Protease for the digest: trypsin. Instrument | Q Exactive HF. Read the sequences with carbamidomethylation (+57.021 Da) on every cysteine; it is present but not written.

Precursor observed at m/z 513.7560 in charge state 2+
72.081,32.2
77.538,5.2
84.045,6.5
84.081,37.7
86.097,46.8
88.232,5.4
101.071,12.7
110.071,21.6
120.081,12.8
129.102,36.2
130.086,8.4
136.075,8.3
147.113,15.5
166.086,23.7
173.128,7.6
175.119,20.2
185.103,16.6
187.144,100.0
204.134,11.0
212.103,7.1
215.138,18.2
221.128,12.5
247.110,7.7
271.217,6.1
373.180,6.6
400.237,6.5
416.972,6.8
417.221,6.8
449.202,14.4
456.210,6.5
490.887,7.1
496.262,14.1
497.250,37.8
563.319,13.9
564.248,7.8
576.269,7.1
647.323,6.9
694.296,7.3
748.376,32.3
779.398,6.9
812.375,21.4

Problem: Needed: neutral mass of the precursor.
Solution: 1025.497 Da, i.e. (m/z − 1.00728) × 2.

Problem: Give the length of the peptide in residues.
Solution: 8 residues in total.

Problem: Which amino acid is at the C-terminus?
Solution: Arginine (R).

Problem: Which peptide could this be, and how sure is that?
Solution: {"TITFM[+15.9949]NQR": "99%"}

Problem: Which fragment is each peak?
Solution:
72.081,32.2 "?"
77.538,5.2 "?"
84.045,6.5 "immonium Q-NH3"
84.081,37.7 "?"
86.097,46.8 "immonium L/I"
88.232,5.4 "?"
101.071,12.7 "immonium Q"
110.071,21.6 "?"
120.081,12.8 "immonium F"
129.102,36.2 "?"
130.086,8.4 "?"
136.075,8.3 "?"
147.113,15.5 "?"
166.086,23.7 "?"
173.128,7.6 "?"
175.119,20.2 "y1"
185.103,16.6 "?"
187.144,100.0 "a2"
204.134,11.0 "?"
212.103,7.1 "?"
215.138,18.2 "b2"
221.128,12.5 "?"
247.110,7.7 "?"
271.217,6.1 "?"
373.180,6.6 "?"
400.237,6.5 "?"
416.972,6.8 "?"
417.221,6.8 "y3"
449.202,14.4 "?"
456.210,6.5 "?"
490.887,7.1 "?"
496.262,14.1 "?"
497.250,37.8 "?"
563.319,13.9 "?"
564.248,7.8 "y4"
576.269,7.1 "?"
647.323,6.9 "y5-CH4SO"
694.296,7.3 "y5-NH3"
748.376,32.3 "y6-CH4SO"
779.398,6.9 "?"
812.375,21.4 "y6"

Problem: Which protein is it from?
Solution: 3-oxoacyl-(Acyl-carrier-protein) reductase (BATR1942_00935, A0ABM5LTX5), residues 91 to 98.

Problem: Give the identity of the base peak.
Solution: The identity of the m/z 187.144 peak is a2: the first 2 residues (TI), charge 1+, minus CO.

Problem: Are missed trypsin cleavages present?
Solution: No missed cleavages.

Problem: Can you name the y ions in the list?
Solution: y1, y3, y4 and y6.